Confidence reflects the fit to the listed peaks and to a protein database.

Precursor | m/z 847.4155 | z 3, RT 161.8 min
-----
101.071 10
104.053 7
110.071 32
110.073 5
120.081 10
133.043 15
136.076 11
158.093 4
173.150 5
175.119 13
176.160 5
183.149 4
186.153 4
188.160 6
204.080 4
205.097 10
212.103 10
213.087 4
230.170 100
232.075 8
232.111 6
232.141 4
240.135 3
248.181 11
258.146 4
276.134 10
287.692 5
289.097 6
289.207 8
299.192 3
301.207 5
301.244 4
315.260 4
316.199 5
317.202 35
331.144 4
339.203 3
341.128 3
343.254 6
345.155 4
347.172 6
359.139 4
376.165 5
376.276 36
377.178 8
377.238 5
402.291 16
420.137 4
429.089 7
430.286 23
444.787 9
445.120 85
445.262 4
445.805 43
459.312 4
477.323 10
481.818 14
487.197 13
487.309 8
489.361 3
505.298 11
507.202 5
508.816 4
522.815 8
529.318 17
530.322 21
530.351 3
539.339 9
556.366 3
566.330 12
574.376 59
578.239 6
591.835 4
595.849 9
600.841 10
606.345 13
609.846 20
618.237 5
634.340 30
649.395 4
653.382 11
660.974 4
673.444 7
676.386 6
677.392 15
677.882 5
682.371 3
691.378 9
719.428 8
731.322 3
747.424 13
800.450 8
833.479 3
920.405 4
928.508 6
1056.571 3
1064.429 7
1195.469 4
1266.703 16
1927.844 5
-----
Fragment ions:
101.071,immonium Q
104.053,immonium M
120.081,immonium F
133.043,immonium C(cam)
205.097,b2
230.170,whole tag
276.134,b3
287.692,y3²⁺
347.172,b4
376.276,y1
459.312,y2-H2O
477.323,y2
507.202,b5
556.366,y3-H2O
574.376,y3
578.239,b6
673.444,y4
833.479,y5
1064.429,b10
1195.469,b11
Best hit: FGAAC(+57.02)APTC(+57.02)QMLATGVAC(+57.02)VPTK(+229.16) (near certain, 99%)
Modifications: carbamidomethylation on C5, carbamidomethylation on C9, carbamidomethylation on C18 and a TMT 6/10/11-plex tag on K22
Calculated monoisotopic mass: 2539.2258 Da
Precursor mass error: -0.5 ppm
Cleavages seen: 12 of 21
Protein match: Mucin-6 (MUC6, Q6W4X9)
Location: 781-802
Species: Homo sapiens
Order not fixed by the main ion series: F1-G2, P7-Q10, L12-A17

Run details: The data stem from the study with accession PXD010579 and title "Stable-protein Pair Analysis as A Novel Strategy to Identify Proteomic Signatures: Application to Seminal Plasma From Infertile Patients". Organism of origin: Homo sapiens. The study sought seminal plasma proteome signatures of infertile men grouped by semen parameters (normozoospermic, asthenozoospermic, oligozoospermic, azoospermic; 4 each). It used TMT 10-plex quantification in two multiplex pools, each with 8 patient samples plus a pooled internal control, and analysed stable-protein pairs. The single deposited run is one multiplexed pool mixing several patient groups. Sample details: material: seminal plasma. The digest was prepared with trypsin. Data were collected with HCD fragmentation on LTQ Orbitrap Velos.